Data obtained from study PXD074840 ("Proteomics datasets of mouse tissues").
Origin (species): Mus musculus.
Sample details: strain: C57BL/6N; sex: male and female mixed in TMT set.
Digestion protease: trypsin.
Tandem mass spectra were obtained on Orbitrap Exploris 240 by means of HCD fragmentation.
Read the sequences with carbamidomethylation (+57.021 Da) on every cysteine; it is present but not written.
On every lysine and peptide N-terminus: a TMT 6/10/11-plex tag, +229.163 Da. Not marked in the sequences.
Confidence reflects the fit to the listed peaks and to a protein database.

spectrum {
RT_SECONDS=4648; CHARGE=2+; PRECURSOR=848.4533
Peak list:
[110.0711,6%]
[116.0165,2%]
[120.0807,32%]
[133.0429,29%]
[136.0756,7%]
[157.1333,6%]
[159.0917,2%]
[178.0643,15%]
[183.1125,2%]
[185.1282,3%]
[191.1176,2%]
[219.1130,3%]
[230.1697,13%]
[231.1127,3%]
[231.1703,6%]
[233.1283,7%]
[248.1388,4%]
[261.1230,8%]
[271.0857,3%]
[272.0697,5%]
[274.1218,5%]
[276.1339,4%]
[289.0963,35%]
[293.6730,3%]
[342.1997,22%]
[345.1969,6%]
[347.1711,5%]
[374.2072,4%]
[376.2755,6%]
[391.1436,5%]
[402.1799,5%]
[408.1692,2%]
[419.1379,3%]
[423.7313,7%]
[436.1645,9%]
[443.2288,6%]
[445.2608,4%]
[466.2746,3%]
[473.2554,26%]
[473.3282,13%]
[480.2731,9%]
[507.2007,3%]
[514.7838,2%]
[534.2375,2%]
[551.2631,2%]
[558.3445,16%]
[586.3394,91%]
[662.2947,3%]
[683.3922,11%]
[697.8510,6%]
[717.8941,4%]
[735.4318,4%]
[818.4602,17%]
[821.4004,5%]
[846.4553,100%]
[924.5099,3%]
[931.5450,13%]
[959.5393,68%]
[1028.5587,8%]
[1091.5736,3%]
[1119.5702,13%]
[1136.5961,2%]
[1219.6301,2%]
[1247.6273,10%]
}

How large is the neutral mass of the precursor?
The m/z less the proton mass (1.00728), all multiplied by 2, is 1694.892 Da.

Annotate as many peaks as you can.
231.1703: y2; 345.1969: b1; 473.2554: b2; 586.3394: b3; 683.3922: b4; 846.4553: b5; 959.5393: b6; 1119.5702: b7; 1247.6273: b8; 445.2608: a2; 558.3445: a3; 818.4602: a5; 931.5450: a6; 1091.5736: a7; 1219.6301: a8; 157.1333: internal-AI-CO; 185.1282: internal-AI; 191.1176: internal-FA-CO; 219.1130: internal-FA; 233.1283: internal-PY-CO; 248.1388: internal-QF-CO; 261.1230: internal-PY; 274.1218: internal-IC; 276.1339: internal-QF; 289.0963: internal-CQ; 347.1711: internal-QFA; 374.2072: internal-LPY; 402.1799: internal-ICQ; 436.1645: internal-CQF; 507.2007: internal-CQFA; 534.2375: internal-PYIC; 662.2947: internal-PYICQ; 120.0807: imm(F); 133.0429: imm(C(cam)); 136.0756: imm(Y); 230.1697: tag ion

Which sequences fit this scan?
DQLPYICQFAIV
Posterior probability: 99%